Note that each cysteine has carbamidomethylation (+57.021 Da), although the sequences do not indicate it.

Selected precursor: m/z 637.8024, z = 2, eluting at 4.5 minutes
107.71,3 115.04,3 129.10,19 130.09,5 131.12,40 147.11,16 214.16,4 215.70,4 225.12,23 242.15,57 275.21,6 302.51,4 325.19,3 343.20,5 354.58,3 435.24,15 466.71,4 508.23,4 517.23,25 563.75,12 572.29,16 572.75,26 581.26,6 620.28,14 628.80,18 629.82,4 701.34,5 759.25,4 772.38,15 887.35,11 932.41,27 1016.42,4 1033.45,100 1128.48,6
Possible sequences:
1) LQTCAEHCKK 0.99
Chemical formula: C51H87N17O17S2
Calculated monoisotopic mass: 1273.5907 Da
Error: -0.4 ppm
Explained intensity: 80%
Cleavages seen: 9 of 9
Protein match: Microtubule-actin cross-linking factor 1 (A0A7M7Q4I4)
Species: Nasonia vitripennis
Precursor neutral mass: 1273.590 Da
Ion assignments:
- 1033.45: y8
- 242.15: b2
- 932.41: y7
- 572.75: y9-NH3++
- 517.23: y8++
- 225.12: b2-NH3
- 129.10: y1-H2O
- 628.80: precursor-H2O++
- 147.11: y1
- 572.29: y4
- 435.24: y3
- 772.38: y6
- 581.26: y9++
- 275.21: y2
- 1128.48: b9
- 343.20: b3
- 130.09: y1-NH3
- 701.34: y5
- 1016.42: y8-NH3
- 508.23: y8-H2O++
- 466.71: y7++
- 214.16: a2
- 325.19: b3-H2O

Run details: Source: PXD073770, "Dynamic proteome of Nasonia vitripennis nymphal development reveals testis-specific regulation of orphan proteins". The sample was prepared from Nasonia vitripennis. Peptides were generated by digestion with trypsin. The instrument used was Q Exactive HF.